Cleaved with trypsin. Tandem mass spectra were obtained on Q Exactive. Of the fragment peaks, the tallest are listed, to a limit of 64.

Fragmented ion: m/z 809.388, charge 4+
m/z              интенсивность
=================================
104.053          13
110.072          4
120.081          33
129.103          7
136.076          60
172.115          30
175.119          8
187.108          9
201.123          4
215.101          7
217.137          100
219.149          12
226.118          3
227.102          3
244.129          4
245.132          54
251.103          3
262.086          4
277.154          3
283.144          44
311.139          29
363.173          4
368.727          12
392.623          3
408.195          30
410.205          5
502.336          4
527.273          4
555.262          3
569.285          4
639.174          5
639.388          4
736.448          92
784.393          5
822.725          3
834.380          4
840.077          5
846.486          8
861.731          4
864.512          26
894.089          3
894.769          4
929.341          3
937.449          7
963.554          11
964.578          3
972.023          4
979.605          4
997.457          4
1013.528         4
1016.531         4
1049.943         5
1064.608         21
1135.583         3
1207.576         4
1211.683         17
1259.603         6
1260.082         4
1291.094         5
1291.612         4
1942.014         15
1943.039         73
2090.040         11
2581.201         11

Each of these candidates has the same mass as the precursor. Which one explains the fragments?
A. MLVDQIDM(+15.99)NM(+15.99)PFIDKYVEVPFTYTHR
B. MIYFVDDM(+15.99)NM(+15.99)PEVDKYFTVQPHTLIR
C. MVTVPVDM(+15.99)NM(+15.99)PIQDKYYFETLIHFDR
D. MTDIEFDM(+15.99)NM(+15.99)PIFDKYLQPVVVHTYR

Answer B: MIYFVDDM(+15.99)NM(+15.99)PEVDKYFTVQPHTLIR.

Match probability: 99%
Peaks accounted for: 104.05 immonium M | 110.07 immonium H | 120.08 immonium F | 136.08 immonium Y | 175.12 y1 | 187.11 internal VD-CO | 201.12 internal TV | 215.10 internal VD | 217.14 a2 | 226.12 internal QP | 227.10 internal PE | 244.13 internal DK | 245.13 b2 | 262.09 internal M(+15.99)N | 277.15 internal IY | 283.14 internal YF-CO | 311.14 internal YF | 368.73 y6^2 | 408.20 b3 | 410.21 internal YFV | 502.34 y4 | 555.26 b4 | 639.39 y5 | 736.45 y6 | 784.39 y19^3 | 822.73 y20^3 | 846.49 y7-H2O | 864.51 y7 | 894.09 y22^3 | 972.02 y16^2 | 997.46 y24^3 | 1064.61 y9 | 1211.68 y10 | 1291.09 y21^2 | 1943.04 y16 | 2090.04 y17 | 2581.20 y21